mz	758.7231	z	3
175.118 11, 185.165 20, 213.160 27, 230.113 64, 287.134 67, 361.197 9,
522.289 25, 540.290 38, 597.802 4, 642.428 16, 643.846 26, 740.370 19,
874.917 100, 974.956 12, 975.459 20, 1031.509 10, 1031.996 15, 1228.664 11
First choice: LVLAEPGDAVDDPARPWPAER - very likely
PTMs: none
Calculated monoisotopic mass: 2273.1440 Da
Matched intensity: 66%
Protein match: Catalase-related peroxidase (PP_2887, Q88IW2)
Position in protein: 262-282
Protein's organism: Pseudomonas putida
Neutral mass: 2273.147 Da
Stretches of unproven order: L1-V2, A4-E5, P6-D8, A9-D11, P13-E20
Labelled peaks:
y1: 175.12
a2: 185.17
b2: 213.16
y2-NH3: 287.13
y9++: 540.29
y10++: 597.80
y13++: 740.37
y16++: 874.92
y18++: 974.96
y18++ isotope: 975.46
y19++: 1031.51

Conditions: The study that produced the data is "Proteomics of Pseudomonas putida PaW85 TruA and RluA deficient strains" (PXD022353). Species sampled: Pseudomonas putida KT2440. Recorded for this sample: strain: PaW85 (KT2440 isogenic); material: whole cells; genotype: rluA deletion; medium: M9 glucose + casamino acids; time: mid-log phase. Proteolysis: trypsin. These spectra were measured on LTQ Orbitrap XL.